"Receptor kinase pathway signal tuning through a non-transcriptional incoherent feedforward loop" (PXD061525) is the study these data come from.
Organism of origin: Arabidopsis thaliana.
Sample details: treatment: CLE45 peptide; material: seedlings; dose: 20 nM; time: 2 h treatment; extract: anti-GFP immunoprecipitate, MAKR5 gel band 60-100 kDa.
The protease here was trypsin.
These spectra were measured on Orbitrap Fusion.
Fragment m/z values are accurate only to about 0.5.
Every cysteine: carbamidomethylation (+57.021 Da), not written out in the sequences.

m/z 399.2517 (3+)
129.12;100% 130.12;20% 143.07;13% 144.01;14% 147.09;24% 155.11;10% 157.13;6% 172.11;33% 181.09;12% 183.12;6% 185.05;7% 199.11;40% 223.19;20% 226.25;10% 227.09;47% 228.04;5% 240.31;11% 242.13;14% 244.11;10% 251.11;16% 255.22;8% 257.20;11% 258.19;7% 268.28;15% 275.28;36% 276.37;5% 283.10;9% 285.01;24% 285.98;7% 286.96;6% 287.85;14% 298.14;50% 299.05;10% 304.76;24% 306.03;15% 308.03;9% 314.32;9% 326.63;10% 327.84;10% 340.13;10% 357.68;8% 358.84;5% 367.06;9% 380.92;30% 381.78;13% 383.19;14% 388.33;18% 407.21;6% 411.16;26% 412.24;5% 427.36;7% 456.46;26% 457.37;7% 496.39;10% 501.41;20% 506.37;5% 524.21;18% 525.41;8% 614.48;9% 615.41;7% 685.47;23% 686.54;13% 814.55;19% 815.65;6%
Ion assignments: 147.09: y1 +K, 275.28: y2 +K, 388.33: y3 +I, 501.41: y4 +L, 614.48: y5 +I, 308.03: y5^2, 685.47: y6 +A, 814.55: y7 +E, 456.46: y8^2 +P, 172.11: b2 +NG, 129.12: y1-H2O, 155.11: b2-NH3, 144.01: a2, 257.20: a3 or y2-H2O, 686.54: y6 isotope, 815.65: y7 isotope
Suggested sequence: NGLPEAILIKK
Confidence in the match: 99%
Formula: C55H98N14O15
Theoretical neutral mass: 1194.7336 Da
Bond coverage: 9 of 10
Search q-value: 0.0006
Observed mass: 1194.733 Da
Residues the ladder does not order: N1-G2